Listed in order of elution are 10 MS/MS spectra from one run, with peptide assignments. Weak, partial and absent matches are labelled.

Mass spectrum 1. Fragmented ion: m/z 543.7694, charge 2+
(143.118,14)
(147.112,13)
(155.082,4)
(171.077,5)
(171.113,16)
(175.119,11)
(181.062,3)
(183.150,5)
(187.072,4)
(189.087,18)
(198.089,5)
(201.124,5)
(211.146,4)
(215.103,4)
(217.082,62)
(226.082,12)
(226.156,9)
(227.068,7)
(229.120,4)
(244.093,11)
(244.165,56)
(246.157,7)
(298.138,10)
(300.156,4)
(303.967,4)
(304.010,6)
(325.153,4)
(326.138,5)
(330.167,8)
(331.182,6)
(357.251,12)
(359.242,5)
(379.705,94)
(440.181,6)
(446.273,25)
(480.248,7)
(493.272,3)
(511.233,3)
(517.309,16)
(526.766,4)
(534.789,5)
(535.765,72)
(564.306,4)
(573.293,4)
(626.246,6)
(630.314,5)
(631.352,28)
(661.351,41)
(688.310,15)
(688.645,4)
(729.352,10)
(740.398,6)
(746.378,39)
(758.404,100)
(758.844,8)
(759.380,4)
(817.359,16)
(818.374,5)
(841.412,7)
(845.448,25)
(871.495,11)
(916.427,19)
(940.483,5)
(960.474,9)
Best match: AVVEDAEEPK (prob. 99%)
Mass error: +0.2 ppm | Cleavages seen: 6 of 9 | Protein's organism: Bos taurus
Matched peaks:
- 244.165: y2
- 916.427: y8
- 171.113: b2
- 817.359: y7
- 688.310: y6
- 143.118: a2
- 147.112: y1
- 226.156: y2-H2O
- 573.293: y5

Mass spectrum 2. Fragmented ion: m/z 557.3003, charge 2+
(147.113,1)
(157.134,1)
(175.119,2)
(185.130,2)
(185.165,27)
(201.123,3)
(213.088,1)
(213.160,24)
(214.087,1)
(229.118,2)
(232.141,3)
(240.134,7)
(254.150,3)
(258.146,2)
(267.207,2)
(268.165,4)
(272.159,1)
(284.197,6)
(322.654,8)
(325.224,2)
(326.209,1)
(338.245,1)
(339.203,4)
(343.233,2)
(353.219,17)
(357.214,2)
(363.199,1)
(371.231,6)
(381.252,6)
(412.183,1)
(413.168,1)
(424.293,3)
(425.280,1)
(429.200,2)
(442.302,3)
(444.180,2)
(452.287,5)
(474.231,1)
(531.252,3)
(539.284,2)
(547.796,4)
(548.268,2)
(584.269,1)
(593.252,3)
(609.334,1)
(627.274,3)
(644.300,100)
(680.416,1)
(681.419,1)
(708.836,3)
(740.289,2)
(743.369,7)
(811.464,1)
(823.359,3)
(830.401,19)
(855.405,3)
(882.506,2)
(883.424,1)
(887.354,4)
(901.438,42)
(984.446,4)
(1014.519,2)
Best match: VLASVP[Oxidation]GP[Oxidation]EGR (prob. 75%)
Matched peaks:
- 644.300: y6
- 901.438: y9
- 185.165: a2
- 213.160: b2
- 830.401: y8
- 353.219: b4-H2O
- 322.654: y6^2+
- 743.369: y7
- 240.134: int(ASV-H2O)
- 284.197: b3
- 371.231: b4
- 452.287: b5-H2O
- 232.141: y2
- 531.252: y5
- 254.150: int(LAS-H2O)
- 627.274: y6-NH3
- 258.146: int(ASV)
- 175.119: y1
- 1014.519: y10
- 185.130: int(LA)
- 343.233: a4
- 883.424: y9-H2O
- 272.159: int(LAS)
- 474.231: y4
- 413.168: int(P[Oxidation]GP[Oxidation]E)
- 157.134: int(LA-CO)

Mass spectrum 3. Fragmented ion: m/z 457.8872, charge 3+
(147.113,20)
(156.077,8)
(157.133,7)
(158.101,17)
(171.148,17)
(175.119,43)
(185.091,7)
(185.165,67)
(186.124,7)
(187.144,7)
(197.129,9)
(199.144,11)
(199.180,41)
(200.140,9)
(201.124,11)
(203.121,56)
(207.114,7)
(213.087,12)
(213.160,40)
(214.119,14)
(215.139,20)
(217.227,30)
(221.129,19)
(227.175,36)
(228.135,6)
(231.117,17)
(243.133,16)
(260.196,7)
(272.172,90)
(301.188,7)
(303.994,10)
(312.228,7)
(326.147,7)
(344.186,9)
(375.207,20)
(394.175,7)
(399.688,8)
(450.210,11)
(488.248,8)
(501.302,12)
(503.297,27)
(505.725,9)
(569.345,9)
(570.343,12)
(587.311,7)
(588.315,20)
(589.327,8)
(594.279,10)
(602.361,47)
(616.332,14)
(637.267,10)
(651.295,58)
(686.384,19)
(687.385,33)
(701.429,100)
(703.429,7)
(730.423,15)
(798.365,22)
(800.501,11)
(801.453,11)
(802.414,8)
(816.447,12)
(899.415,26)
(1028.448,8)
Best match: MVLETFGGD[Dehydrated]GHAR (prob. 80%)
Matched peaks:
- 651.295: y7
- 203.121: a2
- 175.119: y1
- 899.415: y9
- 798.365: y8
- 231.117: b2
- 450.210: y9^2+
- 594.279: y6
- 505.725: y10-H2O^2+
- 1028.448: y10
- 399.688: y8^2+
- 326.147: y7^2+

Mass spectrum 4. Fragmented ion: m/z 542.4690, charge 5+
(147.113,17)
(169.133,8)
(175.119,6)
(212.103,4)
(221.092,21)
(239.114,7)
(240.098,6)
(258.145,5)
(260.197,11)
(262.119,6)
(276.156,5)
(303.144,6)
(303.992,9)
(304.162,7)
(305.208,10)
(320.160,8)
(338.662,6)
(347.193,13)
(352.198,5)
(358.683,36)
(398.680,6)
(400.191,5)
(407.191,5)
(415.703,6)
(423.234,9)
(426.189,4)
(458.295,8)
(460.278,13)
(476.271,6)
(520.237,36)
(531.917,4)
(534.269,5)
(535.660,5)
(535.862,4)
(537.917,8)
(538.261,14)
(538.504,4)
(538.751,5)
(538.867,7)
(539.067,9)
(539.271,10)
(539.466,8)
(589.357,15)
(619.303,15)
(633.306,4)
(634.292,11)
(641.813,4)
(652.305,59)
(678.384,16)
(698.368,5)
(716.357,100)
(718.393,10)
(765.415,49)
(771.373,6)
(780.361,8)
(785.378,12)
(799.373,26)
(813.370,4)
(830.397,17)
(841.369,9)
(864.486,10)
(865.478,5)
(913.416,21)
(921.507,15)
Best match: none found

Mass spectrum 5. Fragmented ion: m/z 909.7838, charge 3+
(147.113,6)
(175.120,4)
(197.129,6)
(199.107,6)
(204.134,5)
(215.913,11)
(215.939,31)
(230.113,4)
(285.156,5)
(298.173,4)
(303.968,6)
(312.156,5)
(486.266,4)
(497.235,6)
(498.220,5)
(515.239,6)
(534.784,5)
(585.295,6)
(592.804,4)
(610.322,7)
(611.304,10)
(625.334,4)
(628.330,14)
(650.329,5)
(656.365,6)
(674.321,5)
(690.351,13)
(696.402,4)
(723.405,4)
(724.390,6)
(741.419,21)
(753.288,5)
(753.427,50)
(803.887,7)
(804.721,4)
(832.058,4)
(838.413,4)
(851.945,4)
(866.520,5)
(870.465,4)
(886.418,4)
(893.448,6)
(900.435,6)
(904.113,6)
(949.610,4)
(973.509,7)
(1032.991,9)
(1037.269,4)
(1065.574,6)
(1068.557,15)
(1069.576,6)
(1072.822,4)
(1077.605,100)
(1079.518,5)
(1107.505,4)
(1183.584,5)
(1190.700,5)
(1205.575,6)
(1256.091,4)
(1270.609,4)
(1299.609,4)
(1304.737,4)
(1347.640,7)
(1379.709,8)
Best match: LFDNRYGPDPATPVDPTTAIHLC[Carbamidomethyl]R at M+1 (prob. 90%)
Cleavages seen: 7 of 23 | Protein's organism: Bos taurus
Matched peaks:
- 1068.557: y9
- 628.330: b5-H2O
- 690.351: y12^2+
- 1379.709: y12
- 1347.640: b12
- 585.295: y4
- 1183.584: y10
- 674.321: b12^2+
- 534.784: y9^2+
- 486.266: y8^2+
- 870.465: y7
- 175.120: y1

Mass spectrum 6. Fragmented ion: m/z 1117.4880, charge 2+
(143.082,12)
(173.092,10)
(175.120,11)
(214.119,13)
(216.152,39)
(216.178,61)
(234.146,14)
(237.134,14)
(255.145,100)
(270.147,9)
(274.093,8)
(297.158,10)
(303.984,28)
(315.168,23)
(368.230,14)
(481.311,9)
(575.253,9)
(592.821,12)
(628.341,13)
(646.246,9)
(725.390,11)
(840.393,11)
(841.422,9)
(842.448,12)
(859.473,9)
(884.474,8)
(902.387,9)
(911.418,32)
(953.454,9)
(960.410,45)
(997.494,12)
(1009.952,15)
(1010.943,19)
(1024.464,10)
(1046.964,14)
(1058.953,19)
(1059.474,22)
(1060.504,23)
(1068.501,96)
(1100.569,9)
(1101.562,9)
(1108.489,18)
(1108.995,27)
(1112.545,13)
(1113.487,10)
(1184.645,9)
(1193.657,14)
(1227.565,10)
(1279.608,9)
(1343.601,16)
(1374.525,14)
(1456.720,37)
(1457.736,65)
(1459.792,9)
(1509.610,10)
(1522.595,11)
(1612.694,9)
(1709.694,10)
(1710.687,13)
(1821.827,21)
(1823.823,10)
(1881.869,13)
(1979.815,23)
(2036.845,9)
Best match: AAATPISTFHDDS[Phospho]DEDLLHV (prob. 95%)
Mass error: +1.7 ppm | Cleavages seen: 13 of 19 | Protein's organism: Bos taurus
Matched peaks:
- 255.145: y2
- 1068.501: precursor-H3PO4^2+
- 960.410: y16^2+
- 911.418: y16-H3PO4^2+
- 1108.995: precursor-NH3^2+
- 315.168: b4
- 1979.815: b18
- 1821.827: y16-H3PO4
- 1010.943: y17^2+
- 1058.953: b19^2+
- 1108.489: precursor-H2O^2+
- 1009.952: b19-H3PO4^2+
- 1374.525: y11
- 237.134: y2-H2O
- 368.230: y3
- 214.119: b3
- 1881.869: b18-H3PO4
- 1112.545: b11
- 1710.687: y14 iso1
- 997.494: b10
- 842.448: b9-H2O
- 143.082: b2
- 725.390: y6
- 1709.694: y14
- 1509.610: b14
- 1024.464: y9-H3PO4
- 297.158: b4-H2O
- 1227.565: b12
- 173.092: int(AT)
- 270.147: int(ATP)
- 481.311: y4

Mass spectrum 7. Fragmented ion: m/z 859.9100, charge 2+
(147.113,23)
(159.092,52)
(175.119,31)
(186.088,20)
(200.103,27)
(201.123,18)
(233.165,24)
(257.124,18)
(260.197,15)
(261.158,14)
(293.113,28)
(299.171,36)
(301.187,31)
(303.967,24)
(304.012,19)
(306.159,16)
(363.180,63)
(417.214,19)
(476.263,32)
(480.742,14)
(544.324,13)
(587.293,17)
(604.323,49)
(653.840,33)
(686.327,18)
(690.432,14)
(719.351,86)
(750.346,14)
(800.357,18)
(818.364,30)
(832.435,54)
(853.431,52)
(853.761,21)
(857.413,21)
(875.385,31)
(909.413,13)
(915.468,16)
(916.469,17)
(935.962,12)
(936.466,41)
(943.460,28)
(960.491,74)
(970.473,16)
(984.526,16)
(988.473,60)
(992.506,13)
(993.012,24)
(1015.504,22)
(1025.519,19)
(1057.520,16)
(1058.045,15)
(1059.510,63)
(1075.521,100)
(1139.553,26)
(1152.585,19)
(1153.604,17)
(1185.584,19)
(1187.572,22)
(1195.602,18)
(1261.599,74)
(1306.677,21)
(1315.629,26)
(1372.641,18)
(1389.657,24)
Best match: LFSN[Deamidated]AYLM[Oxidation]DLGGC[Carbamidomethyl]IK (prob. 40%)
Matched peaks:
- 233.165: a2
- 147.113: y1
- 1185.584: y10
- 686.327: y12^2+
- 260.197: y2
- 261.158: b2
- 909.413: y8

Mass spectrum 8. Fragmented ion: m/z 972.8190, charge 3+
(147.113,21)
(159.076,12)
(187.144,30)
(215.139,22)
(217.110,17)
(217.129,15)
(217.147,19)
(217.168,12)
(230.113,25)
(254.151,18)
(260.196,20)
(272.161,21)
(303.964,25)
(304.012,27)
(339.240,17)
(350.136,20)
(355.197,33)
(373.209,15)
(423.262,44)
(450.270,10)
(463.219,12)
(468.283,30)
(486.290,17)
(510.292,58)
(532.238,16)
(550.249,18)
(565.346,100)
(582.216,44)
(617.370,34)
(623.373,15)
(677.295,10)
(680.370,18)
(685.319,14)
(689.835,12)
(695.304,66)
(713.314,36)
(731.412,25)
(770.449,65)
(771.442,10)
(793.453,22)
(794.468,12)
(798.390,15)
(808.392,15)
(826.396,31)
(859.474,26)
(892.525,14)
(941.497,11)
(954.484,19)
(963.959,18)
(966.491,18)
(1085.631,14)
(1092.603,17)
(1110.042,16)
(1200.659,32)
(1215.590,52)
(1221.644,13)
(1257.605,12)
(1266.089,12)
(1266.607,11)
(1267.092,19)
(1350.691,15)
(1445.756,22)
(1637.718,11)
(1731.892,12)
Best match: LGTITPDGADVYSFQEEEAVLDPHLAK at M+1 (prob. 90%)
Cleavages seen: 11 of 26 | Protein's organism: Bos taurus
Matched peaks:
- 565.346: y5
- 1215.590: y22^2+
- 468.283: b5-H2O
- 793.453: y7
- 272.161: b3
- 147.113: y1
- 680.370: y6
- 254.151: b3-H2O
- 1092.603: y10
- 486.290: b5
- 373.209: int(GTIT)
- 1350.691: y12
- 892.525: y8
- 1221.644: y11
- 1266.089: y23^2+

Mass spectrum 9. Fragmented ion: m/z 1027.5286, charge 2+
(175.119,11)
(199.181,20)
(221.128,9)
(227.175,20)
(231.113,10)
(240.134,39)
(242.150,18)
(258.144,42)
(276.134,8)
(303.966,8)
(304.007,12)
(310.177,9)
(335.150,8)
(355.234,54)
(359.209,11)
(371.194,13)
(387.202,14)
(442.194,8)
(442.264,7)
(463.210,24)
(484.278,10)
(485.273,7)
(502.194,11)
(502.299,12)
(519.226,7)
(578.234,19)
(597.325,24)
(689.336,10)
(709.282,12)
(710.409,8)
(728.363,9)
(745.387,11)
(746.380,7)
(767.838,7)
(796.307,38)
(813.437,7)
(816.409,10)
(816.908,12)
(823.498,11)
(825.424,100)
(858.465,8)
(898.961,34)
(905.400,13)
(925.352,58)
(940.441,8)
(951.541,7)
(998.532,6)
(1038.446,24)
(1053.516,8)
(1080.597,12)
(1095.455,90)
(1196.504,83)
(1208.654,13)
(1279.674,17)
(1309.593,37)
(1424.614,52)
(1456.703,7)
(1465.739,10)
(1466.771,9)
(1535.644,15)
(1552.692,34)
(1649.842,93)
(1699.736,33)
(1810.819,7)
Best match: GVTFPSGEAQEQLISSLYK (prob. 99%)
Mass error: +2.9 ppm | Cleavages seen: 10 of 18 | Protein's organism: Bos taurus
Matched peaks:
- 825.424: y15^2+
- 1649.842: y15
- 355.234: int(QLI)
- 258.144: b3
- 240.134: b3-H2O
- 898.961: y16^2+
- 597.325: y5
- 387.202: b4-H2O
- 1208.654: y10
- 371.194: int(EQL)
- 1080.597: y9
- 816.908: y15-NH3^2+
- 823.498: y7
- 484.278: int(EQLI)
- 1465.739: y13
- 816.409: y15-H2O^2+
- 310.177: y2
- 442.194: int(PSGEA)
- 710.409: y6
- 951.541: y8
- 442.264: int(QLIS)

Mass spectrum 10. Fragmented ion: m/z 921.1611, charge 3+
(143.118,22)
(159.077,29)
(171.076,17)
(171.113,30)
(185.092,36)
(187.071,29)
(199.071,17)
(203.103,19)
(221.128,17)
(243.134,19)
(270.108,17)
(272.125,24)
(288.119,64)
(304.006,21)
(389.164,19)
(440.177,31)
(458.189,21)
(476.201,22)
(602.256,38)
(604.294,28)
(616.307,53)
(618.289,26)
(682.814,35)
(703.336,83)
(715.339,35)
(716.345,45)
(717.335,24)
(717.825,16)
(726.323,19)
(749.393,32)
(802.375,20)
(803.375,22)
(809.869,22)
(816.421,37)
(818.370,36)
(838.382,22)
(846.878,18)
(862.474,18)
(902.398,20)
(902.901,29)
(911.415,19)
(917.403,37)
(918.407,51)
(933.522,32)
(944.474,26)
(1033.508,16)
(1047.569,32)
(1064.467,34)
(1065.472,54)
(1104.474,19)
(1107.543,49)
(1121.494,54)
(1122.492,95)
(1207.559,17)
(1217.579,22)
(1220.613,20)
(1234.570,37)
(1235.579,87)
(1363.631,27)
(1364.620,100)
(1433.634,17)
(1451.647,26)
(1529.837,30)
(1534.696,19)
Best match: ANHAELILANPSPVLIYQISPNETR at M+1 (prob. 90%)
Cleavages seen: 11 of 24 | Protein's organism: Bos taurus
Matched peaks:
- 703.336: y6
- 616.307: y5
- 1107.543: y9
- 816.421: y7
- 749.393: b7
- 933.522: b9
- 1047.569: b10
- 1529.837: y13
- 618.289: b6-H2O
- 944.474: y8
- 1220.613: y10
- 862.474: b8

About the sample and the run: Biological source: Bos taurus. The sample: material: testes parenchyma. Digest: trypsin. Instrument used: Q Exactive. Fragmentation used: HCD.